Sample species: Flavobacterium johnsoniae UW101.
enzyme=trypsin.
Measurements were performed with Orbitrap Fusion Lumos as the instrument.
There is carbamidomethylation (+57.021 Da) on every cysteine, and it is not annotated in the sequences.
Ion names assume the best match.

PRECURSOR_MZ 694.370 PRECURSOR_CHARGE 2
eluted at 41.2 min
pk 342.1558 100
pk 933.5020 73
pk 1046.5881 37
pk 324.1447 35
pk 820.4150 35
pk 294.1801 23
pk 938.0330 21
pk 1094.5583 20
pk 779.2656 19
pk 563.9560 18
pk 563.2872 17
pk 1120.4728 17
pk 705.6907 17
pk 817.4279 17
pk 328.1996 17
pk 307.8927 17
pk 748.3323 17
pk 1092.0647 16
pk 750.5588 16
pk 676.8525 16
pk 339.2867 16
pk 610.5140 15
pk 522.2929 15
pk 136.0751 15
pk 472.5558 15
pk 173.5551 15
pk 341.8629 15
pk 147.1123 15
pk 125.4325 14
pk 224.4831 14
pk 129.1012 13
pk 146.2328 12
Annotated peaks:
147.11: y1
294.18: y2
522.29: y4
820.42: y8
933.50: y9
1046.59: y10
342.16: b3
1094.56: b11
129.10: y1-H2O
324.14: b3-H2O
Peptide candidates:
1) GFHILGGPSLDFK (near certain, 99%)
Modifications: none | Monoisotopic mass: 1386.7296 Da | Share of listed intensity explained: 51% | Bonds covered: 6 of 12 | Protein match: Outer membrane protein beta-barrel domain-containing protein (Fjoh_1083, A5FL07) | Organism: Flavobacterium johnsoniae | Order not fixed by the main ion series: G1-H3, G6-S9, L10-D11